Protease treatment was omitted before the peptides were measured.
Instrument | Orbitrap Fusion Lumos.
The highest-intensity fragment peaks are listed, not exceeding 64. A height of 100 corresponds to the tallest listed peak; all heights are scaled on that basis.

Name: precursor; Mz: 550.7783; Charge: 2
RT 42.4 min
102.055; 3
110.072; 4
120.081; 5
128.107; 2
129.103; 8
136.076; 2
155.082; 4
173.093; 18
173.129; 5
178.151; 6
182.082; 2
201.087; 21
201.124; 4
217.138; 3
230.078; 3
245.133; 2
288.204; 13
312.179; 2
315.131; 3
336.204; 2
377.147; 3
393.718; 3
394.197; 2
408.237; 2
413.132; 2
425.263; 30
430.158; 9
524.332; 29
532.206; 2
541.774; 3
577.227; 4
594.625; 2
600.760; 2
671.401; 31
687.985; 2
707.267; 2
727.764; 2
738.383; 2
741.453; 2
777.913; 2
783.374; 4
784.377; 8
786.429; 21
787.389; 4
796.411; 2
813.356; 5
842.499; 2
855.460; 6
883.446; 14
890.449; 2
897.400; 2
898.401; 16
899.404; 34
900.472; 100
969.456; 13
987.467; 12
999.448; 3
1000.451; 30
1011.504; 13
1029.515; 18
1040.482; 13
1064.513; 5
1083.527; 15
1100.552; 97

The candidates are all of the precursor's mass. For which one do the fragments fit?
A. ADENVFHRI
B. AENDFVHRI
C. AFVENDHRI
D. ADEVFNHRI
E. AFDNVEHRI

Candidate B. Match counts for b and y ions: 8 for A, 15 for B, 6 for C, 5 for D and 5 for E.

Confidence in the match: 99%
Ion assignments: 288.204 (y2); 425.263 (y3); 524.332 (y4); 671.401 (y5); 336.204 (y5++); 786.429 (y6); 393.718 (y6++); 900.472 (y7); 1029.515 (y8); 201.087 (b2); 315.131 (b3); 430.158 (b4); 577.227 (b5); 813.356 (b7); 969.456 (b8); 408.237 (y3-NH3); 883.446 (y7-NH3); 1011.504 (y8-H2O); 413.132 (b4-NH3); 173.093 (a2); 541.774 (p-H2O++); 1100.552 (p); 230.078 (int(ND)); 377.147 (int(NDF)); 102.055 (imm(E)); 110.072 (imm(H)); 120.081 (imm(F))